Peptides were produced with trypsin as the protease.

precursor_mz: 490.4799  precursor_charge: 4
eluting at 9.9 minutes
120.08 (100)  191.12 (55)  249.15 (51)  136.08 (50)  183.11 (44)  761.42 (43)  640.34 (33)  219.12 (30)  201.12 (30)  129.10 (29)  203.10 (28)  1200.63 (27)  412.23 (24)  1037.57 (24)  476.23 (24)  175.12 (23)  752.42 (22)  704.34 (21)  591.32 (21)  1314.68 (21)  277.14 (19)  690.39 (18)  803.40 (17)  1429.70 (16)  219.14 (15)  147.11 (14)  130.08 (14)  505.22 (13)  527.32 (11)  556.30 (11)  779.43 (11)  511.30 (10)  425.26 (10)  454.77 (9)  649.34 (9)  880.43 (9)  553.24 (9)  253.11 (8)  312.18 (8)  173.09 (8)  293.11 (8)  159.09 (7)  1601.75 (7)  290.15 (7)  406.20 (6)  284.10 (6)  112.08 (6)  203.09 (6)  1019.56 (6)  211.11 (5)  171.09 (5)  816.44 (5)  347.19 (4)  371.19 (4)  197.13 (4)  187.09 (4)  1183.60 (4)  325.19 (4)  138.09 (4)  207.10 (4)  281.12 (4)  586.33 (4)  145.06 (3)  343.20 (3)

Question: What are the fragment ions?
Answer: 136.08: imm Y | 175.12: y1 | 201.12: a2 | 211.11: b2-H2O | 312.18: y2 | 425.26: y3 | 454.77: y7++ | 556.30: y4 | 752.42: y6 | 1019.56: y8-H2O | 1037.57: y8 | 1183.60: y9-NH3 | 1200.63: y9 | 1314.68: y10 | 1429.70: y11 | 1601.75: y13

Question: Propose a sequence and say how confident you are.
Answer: EVEGDDNYERPVMIHR
Assignment confidence: 0.99

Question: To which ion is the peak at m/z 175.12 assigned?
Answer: The peak at m/z 175.12 belongs to y1, i.e. the last residue (R), charge 1+.

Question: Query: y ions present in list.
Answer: y1, y2, y3, y4, y6, y7, y8, y9, y10, y11 and y13.